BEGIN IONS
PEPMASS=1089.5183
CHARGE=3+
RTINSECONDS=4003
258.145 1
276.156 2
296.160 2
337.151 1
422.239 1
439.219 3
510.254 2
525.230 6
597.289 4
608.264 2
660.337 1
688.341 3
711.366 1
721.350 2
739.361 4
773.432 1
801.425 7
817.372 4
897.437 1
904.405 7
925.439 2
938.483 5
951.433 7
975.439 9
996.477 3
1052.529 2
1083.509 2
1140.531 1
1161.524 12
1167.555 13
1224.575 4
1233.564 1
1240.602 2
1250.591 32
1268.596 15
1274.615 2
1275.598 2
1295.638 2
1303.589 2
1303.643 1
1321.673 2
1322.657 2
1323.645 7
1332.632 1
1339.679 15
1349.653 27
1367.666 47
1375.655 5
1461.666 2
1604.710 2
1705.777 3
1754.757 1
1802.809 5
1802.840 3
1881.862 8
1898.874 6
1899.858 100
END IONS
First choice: (pyro)-QPAGITHLHNDTVPPTGGDTLWASGYSAYEK (confidence 99%)
Modifications: cyclisation to pyroglutamate on the N-terminus
Calculated mass: 3265.5316 Da
Error: +0.4 ppm
Share of listed intensity explained: 86%
Cleavages seen: 22 of 30
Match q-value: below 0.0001
Organism: Sordaria macrospora
Neutral mass: 3265.533 Da
Residues whose order the peaks leave open: Q1-A3, I5-H7, G17-D19, G25-Y26, E30-K31
Peak annotations: 258.15: y2-H2O; 276.16: y2; 296.16: PPT internal; 337.15: b4; 439.22: y3; 510.25: y4; 525.23: PPTGGD internal; 597.29: y5; 688.34: b7; 773.43: a8; 801.43: b8; 817.37: y7; 904.41: y8; 938.48: b9; 975.44: y9; 996.48: y28+++; 1052.53: b10; 1083.51: precursor-H2O+++; 1161.52: y10; 1167.56: b11; 1233.56: y23++; 1240.60: a12; 1250.59: b12-H2O; 1268.60: b12; 1274.62: y11; 1339.68: a13; 1349.65: b13-H2O; 1367.67: b13; 1375.66: y12; 1604.71: y15; 1705.78: y16; 1802.81: y17; 1881.86: y18-H2O; 1899.86: y18

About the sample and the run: Sampled organism(s): Sordaria macrospora. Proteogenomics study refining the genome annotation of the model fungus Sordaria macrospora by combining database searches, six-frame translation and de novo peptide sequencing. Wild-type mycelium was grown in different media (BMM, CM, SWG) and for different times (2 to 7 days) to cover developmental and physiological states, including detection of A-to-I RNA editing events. Experimental condition: strain: R19027 (wild type); genotype: wild type; genome: PRJNA391581; material: mycelium; time: 7 days; medium: BMM liquid medium; method: trypsin digestion, pH 8. Digestion of the proteins employed trypsin.